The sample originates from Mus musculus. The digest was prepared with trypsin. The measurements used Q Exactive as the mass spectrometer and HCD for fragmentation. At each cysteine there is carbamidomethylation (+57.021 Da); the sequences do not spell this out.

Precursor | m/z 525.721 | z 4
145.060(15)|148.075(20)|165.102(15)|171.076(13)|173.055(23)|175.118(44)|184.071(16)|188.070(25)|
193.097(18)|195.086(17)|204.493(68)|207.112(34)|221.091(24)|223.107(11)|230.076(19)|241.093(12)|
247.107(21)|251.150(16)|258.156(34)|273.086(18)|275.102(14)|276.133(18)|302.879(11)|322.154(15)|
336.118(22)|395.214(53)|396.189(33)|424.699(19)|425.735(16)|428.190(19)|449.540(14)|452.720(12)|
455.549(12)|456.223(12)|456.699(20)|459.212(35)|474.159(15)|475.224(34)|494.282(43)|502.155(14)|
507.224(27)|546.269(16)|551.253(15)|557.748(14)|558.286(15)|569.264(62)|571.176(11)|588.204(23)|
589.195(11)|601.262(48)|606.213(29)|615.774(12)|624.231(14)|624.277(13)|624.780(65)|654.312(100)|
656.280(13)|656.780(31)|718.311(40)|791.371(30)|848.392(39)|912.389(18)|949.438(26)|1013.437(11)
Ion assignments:
ion	m/z
y1	175.118
a2	193.097
b2	221.091
internal-GDG	230.076
y2-CH4SO	258.156
y2	322.154
b3	336.118
y3-CH4SO	395.214
y6-CH4SO^2	396.189
y7-CH4SO^2	424.699
y6^2	428.190
y7^2	456.699
y3	459.212
y8-CH4SO^2	475.224
y4-CH4SO	494.282
y8^2	507.224
y9^2	557.748
y4	558.286
y10-CH4SO^2	569.264
y10^2	601.262
b7-H2O	606.213
b7	624.231
y5-CH4SO	654.312
y11-H2O^2	656.280
y11-NH3^2	656.780
y5	718.311
y6-CH4SO	791.371
y7-CH4SO	848.392
y7	912.389
y8-CH4SO	949.438
y8	1013.437
Assignment: YGDGGSSFQSTTGHCVHM(ox)R
Confidence: 99%
Mods: oxidation on M18
Elemental formula: C85H126N28O31S2
Explained intensity: 60%
Bond coverage: 13 of 18
Protein: Heterogeneous nuclear ribonucleoprotein H2 (Hnrnph2, P70333)
Location: 276-294
Observed mass: 2098.855 Da
Residues whose order the peaks leave open: Y1-G2, G4-S7, F8-Q9